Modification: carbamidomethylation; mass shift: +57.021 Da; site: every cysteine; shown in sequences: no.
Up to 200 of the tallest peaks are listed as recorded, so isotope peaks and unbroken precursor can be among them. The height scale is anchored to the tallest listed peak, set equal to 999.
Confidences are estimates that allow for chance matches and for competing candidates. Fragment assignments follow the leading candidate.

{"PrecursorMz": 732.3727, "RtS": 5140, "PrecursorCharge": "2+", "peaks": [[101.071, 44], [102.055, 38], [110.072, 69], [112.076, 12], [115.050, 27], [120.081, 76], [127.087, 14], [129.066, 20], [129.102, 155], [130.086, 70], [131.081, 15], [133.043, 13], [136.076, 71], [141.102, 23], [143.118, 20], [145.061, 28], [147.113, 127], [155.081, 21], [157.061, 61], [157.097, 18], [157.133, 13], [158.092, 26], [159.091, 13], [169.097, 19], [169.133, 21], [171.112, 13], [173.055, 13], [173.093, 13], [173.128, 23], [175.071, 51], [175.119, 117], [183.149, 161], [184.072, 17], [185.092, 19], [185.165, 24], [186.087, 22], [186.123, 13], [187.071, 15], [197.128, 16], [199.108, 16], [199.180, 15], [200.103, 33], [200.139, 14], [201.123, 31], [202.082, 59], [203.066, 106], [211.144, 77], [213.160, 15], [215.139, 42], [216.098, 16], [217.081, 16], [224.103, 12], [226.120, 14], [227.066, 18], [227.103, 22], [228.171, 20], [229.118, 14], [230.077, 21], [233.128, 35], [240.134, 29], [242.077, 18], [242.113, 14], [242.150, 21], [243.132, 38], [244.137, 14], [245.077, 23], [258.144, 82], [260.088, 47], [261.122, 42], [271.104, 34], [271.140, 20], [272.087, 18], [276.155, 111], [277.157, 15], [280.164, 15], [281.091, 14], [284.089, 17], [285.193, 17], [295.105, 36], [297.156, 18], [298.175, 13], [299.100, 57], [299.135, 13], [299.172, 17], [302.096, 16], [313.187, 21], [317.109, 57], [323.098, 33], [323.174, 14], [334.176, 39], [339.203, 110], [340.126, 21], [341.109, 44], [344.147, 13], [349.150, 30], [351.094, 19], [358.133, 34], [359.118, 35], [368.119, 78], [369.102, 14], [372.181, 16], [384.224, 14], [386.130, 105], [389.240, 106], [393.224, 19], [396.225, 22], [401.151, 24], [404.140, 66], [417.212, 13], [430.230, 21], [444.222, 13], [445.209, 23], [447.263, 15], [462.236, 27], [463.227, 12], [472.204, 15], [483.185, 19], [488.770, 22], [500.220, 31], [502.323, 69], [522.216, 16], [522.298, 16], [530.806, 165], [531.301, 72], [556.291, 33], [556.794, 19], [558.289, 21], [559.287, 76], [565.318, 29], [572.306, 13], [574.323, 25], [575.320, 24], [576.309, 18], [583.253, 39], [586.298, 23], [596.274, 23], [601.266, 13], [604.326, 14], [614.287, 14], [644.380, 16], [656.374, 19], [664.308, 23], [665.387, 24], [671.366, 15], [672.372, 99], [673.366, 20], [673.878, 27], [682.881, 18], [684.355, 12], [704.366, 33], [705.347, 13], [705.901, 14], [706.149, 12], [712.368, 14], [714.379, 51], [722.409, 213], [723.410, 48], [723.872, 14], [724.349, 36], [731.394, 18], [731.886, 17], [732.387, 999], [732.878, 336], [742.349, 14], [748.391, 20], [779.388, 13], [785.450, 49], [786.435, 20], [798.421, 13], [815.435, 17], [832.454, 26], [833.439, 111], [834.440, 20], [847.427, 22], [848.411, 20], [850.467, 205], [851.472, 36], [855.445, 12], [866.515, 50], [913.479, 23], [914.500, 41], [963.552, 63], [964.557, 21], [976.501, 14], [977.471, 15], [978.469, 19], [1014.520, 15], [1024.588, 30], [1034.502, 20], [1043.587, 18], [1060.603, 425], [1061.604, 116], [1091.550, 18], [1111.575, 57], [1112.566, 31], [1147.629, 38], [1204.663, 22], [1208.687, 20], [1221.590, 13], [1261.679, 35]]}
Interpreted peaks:
y1: 147.113
y2: 276.155
y3: 389.240
y4: 502.323
y5: 665.387
y6: 722.409
y7: 850.467
y8: 963.552
y9: 1060.603
y9(2+): 530.806
y10: 1147.629
y10(2+): 574.323
y11: 1204.663
y12: 1261.679
b2: 203.066
b3: 260.088
b4: 317.109
b5: 404.140
y1-H2O: 129.102
y1-NH3: 130.086
y2-H2O: 258.144
y7-H2O: 832.454
y7-NH3: 833.439
y9-NH3: 1043.587
y9-NH3(2+): 522.298
y10-H2O(2+): 565.318
b3-H2O: 242.077
b4-H2O: 299.100
b5-H2O: 386.130
b6-H2O: 483.185
a2: 175.071
internal GG: 115.050
internal GS: 145.061
internal SP-CO: 157.097
internal QG-CO: 158.092
internal DG: 173.055
internal PI-CO: 183.149
internal GGS-H2O: 184.072
internal SP: 185.092
internal QG: 186.087
internal GGS: 202.082
internal PI: 211.144
internal IE-CO: 215.139
internal GSP-H2O: 224.103
internal DGG: 230.077
internal GSP: 242.113
internal IQ: 242.150
internal IE: 243.132
internal YI: 277.157
internal SPI-H2O: 280.164
internal SPI: 298.175
internal GGSP: 299.135
internal IQG: 299.172
internal GYI: 334.176
internal PIQ: 339.203
internal QGY: 349.150
internal PIQG: 396.225
internal GYII: 447.263
internal IQGY: 462.236
internal PIQGY: 559.287
internal PIQGYI: 672.372
imm(Q): 101.071
imm(E): 102.055
imm(Y): 136.076
internal IE M+1: 244.137
y6 M+1: 723.410
y7-NH3 M+1: 834.440
y7 M+1: 851.472
y8 M+1: 964.557
y9 M+1: 1061.604
Ranked matches:
1. SDGGSPIQGYIIEK (near certain)
Modified residues: none; Error: +0.3 ppm; Matched intensity: 49%; Cleavages seen: 12 of 13; Protein: Titin (Ttn, A2ASS6); Precursor neutral mass: 1462.731 Da

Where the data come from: Origin (species): Mus musculus. Experimental condition: genotype: wild type; material: skeletal muscle; extract: integral membrane fraction (carbonate-extracted); time: adult. Peptides were produced with trypsin as the protease.